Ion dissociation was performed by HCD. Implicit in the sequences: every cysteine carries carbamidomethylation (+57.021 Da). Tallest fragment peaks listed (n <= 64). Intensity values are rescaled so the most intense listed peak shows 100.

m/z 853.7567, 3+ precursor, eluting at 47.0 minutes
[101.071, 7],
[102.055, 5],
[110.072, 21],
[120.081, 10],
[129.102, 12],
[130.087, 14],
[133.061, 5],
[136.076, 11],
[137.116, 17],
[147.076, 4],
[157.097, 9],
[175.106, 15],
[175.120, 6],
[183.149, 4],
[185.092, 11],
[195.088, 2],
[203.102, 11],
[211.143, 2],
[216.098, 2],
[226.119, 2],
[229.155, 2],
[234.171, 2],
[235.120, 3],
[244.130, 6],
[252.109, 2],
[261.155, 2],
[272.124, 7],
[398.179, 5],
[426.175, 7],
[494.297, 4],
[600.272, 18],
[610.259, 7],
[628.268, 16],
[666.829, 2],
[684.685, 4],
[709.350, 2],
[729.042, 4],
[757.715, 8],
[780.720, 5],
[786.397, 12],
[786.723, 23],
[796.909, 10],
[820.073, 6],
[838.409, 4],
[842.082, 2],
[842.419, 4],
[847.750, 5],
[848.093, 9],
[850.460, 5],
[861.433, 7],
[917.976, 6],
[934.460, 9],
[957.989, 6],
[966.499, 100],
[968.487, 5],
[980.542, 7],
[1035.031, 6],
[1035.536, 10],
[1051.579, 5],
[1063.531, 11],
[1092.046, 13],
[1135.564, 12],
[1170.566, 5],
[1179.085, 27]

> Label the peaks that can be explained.
175.12	y1
709.35	y5
934.46	y7
666.83	y10 2+
796.91	y12 2+
861.43	y13 2+
917.98	y14 2+
966.50	y15 2+
1035.03	y16 2+
1092.05	y18 2+
1135.56	y19 2+
1179.09	y20 2+
786.40	y20 3+
820.07	y21 3+
203.10	b2
628.27	b7
838.41	b9
1063.53	b19 2+
957.99	y15-NH3 2+
1170.57	y20-NH3 2+
185.09	b2-H2O
272.12	b3-H2O
610.26	b7-H2O
175.11	a2
600.27	a7
847.75	precursor-H2O 3+
848.09	precursor-NH3 3+
183.15	int. PL-CO
195.09	int. GH
211.14	int. PL
226.12	int. QP
235.12	int. HP
252.11	int. GGH
101.07	imm. Q
102.06	imm. E
110.07	imm. H
120.08	imm. F
1035.54	y16 2+ 13C

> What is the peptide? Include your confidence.
1. TTSSGGHPLEFLRNQPQFQQMR, very strong, 99%